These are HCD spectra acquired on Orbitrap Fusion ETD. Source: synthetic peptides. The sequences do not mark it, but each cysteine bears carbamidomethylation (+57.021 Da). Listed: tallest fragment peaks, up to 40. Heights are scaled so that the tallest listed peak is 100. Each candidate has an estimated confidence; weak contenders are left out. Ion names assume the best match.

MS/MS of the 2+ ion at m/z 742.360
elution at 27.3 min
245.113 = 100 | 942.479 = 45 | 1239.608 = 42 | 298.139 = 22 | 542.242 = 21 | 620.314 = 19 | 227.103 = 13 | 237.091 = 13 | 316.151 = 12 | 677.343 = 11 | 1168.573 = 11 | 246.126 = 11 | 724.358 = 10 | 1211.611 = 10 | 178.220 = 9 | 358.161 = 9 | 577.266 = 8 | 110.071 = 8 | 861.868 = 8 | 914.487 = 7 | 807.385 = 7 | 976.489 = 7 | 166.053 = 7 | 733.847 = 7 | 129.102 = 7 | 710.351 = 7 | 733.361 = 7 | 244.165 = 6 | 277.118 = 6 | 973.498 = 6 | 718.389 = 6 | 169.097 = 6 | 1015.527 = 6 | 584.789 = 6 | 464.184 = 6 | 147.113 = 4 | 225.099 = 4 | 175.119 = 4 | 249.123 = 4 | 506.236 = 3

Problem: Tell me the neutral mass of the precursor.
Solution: The m/z less the proton mass (1.00728), all multiplied by 2, is 1482.705 Da.

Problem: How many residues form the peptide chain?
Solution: Residues: 15.

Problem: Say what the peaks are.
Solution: imm. H 110.071, internal PA 169.097, b2+ 225.099, y2-H2O+ 227.103, y2+ 245.113, y3-H2O+ 298.139, y3+ 316.151, y5+ 542.242, b12++ 584.789, b6+ 620.314, b7+ 677.343, prec-H2O++ 733.361, prec-NH3++ 733.847, y8+ 807.385, a10+ 914.487, b10+ 942.479, b12+ 1168.573, a13+ 1211.611, b13+ 1239.608

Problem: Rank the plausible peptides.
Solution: SHPQGLGPPAPEAPE
Conf.: 99%
Alternatives: none found